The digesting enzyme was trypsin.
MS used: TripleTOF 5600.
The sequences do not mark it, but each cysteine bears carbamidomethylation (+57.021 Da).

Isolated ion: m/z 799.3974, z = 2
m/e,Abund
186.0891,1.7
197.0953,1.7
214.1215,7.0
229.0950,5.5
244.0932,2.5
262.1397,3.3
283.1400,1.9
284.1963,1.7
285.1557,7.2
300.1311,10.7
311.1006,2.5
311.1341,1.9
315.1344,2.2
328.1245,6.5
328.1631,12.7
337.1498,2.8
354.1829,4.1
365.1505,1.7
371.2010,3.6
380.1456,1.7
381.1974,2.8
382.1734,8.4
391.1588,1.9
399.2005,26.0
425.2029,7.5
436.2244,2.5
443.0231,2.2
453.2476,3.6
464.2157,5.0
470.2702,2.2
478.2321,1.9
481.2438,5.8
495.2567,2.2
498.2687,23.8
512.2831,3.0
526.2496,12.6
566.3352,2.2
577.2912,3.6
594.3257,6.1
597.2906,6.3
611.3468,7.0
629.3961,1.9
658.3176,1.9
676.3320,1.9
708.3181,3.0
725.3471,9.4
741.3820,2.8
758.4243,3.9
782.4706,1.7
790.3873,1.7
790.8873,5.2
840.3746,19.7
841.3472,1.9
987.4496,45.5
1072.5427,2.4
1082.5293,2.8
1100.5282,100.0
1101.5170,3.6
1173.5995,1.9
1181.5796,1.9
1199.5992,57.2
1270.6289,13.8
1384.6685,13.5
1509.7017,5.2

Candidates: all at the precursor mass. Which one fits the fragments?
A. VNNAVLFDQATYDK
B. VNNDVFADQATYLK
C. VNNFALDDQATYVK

VNNAVLFDQATYDK, choice A.

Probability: 99%
Assignments: 186.0891 internal NA, 197.0953 b2-NH3, 214.1215 b2, 229.0950 internal NN, 244.0932 internal DQ, 262.1397 y2, 284.1963 internal AVL, 285.1557 internal NAV, 300.1311 internal NNA, 311.1341 b3-NH3, 328.1631 b3, 380.1456 internal TYD, 382.1734 b4-NH3, 391.1588 internal FDQ, 399.2005 b4, 425.2029 y3, 464.2157 internal QATY, 470.2702 a5, 481.2438 b5-NH3, 498.2687 b5, 526.2496 y4, 594.3257 b6-NH3, 597.2906 y5, 611.3468 b6, 708.3181 y6-NH3, 725.3471 y6, 741.3820 b7-NH3, 758.4243 b7, 790.3873 prec-H2O²⁺, 790.8873 prec-NH3²⁺, 840.3746 y7, 987.4496 y8, 1072.5427 b10, 1082.5293 y9-H2O, 1100.5282 y9, 1173.5995 b11, 1181.5796 y10-H2O, 1199.5992 y10, 1270.6289 y11, 1384.6685 y12